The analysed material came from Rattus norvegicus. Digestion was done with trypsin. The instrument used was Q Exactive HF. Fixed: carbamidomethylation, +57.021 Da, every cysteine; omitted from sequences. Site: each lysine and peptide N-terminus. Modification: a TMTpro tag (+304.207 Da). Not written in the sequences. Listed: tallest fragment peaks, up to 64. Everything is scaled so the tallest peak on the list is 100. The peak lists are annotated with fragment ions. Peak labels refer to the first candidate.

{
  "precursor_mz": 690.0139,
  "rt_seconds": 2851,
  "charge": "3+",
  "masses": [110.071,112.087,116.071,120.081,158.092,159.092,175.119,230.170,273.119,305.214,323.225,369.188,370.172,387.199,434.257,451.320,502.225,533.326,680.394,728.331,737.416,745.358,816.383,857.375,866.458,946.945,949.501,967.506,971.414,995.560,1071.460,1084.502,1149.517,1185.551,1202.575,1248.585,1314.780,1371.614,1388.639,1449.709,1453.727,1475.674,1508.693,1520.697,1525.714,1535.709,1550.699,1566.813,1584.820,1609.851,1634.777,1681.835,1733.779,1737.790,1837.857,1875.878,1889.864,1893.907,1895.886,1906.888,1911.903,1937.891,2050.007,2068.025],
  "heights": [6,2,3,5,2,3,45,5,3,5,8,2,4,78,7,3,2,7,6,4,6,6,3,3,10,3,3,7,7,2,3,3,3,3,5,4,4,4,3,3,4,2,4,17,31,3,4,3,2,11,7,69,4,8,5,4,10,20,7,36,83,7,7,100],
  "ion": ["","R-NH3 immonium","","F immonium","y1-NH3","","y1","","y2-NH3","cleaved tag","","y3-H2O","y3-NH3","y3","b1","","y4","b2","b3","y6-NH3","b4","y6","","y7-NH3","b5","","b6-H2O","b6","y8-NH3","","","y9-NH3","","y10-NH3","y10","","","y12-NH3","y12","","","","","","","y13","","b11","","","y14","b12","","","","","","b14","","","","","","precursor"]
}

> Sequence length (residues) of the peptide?
Length: 15 residues.

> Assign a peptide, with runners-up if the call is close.
EVFGETLNESRDPDR
Certainty: 99%

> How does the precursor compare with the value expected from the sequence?
Calculated m/z 690.0137 implies an error of +0.3 ppm.

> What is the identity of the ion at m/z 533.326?
Ion: b2. m/z: 533.326. Corresponds to the first 2 residues (EV), charge 1+.